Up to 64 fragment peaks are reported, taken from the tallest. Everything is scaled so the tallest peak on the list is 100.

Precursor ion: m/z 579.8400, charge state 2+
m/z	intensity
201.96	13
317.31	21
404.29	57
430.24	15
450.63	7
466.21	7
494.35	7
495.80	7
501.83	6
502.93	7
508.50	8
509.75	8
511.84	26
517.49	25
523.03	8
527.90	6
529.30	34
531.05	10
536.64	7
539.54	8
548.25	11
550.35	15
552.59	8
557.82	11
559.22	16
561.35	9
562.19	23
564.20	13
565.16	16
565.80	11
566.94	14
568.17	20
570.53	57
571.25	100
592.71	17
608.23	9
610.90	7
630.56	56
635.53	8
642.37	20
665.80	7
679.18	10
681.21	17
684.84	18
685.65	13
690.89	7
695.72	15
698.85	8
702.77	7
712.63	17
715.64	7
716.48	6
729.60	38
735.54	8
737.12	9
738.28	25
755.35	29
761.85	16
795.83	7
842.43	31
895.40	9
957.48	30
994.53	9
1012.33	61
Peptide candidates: {"NSDLVLLSAVK": 0.99}
Chemical formula: C51H91N13O17; Calculated mass: 1157.6656 Da; Mass error: -0.1 ppm; Matched intensity: 49%; Backbone bonds with an ion: 8 of 10; Order taken from the database: D3-L4, A9-V10
Peak labels:
p-H2O(2+)	571.25
b10	1012.33
y4	404.29
y6	630.56
y7	729.60
b5	529.30
y8 or b8	842.43
y9	957.48
b7	755.35
y5	517.49
y3	317.31
b6	642.37
b4	430.24
b2	201.96
b9-H2O	895.40
b10-H2O	994.53
y10(2+)	523.03

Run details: The study covers Bathymodiolus thermophilus and Bathymodiolus azoricus. Conditions of this sample: material: gill tissue. The enzyme used for digestion was trypsin. Low-resolution MS/MS; allow 0.5 m/z on fragment masses.